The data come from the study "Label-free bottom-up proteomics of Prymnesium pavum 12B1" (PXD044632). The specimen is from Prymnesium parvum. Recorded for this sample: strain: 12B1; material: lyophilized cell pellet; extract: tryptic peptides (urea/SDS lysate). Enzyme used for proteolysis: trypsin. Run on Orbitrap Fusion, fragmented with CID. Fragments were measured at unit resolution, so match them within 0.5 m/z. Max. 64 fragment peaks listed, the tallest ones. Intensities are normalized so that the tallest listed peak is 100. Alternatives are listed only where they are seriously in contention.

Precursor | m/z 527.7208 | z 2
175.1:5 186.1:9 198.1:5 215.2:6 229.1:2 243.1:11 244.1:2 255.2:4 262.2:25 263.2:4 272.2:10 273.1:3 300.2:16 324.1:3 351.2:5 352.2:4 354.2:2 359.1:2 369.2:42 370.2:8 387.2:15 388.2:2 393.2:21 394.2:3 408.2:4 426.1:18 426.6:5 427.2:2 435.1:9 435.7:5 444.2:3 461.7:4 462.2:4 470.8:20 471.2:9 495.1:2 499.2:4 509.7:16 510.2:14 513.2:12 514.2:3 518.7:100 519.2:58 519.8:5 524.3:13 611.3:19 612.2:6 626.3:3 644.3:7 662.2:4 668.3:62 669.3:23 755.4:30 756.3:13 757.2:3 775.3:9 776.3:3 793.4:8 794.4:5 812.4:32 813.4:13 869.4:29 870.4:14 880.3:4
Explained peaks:
- 175.1: y1
- 262.2: y2
- 393.2: y3
- 524.3: y4
- 611.3: y5
- 668.3: y6
- 755.4: y7
- 812.4: y8
- 869.4: y9
- 435.1: y9 2+
- 470.8: y10 2+
- 499.2: y11 2+
- 186.1: b3
- 243.1: b4
- 300.2: b5
- 387.2: b6
- 444.2: b7
- 662.2: b9
- 793.4: b10
- 880.3: b11
- 369.2: b6-H2O
- 513.2: b8-H2O
- 644.3: b9-H2O
- 775.3: b10-H2O
- 215.2: a4
- 272.2: a5
- 359.1: a6
- 426.1: b7-H2O or y9-H2O 2+
- 518.7: precursor-H2O 2+
- 370.2: b6-H2O M+1
- 388.2: b6 M+1
- 394.2: y3 M+1
- 514.2: b8-H2O M+1
- 612.2: y5 M+1
- 669.3: y6 M+1
- 756.3: y7 M+1
- 776.3: b10-H2O M+1
- 813.4: y8 M+1
- 870.4: y9 M+1
Peptide call: GGAGGSGSMMSR
Confidence: near certain
PTMs: none | Monoisotopic mass: 1053.4332 Da | Precursor mass error: -5.8 ppm | Backbone bonds with an ion: 11 of 11 | Source protein: Mitochondrial phosphate carrier protein (AB1Y20_000962, A0AB34K9N9) | Species: Prymnesium parvum | Residues the ladder does not order: none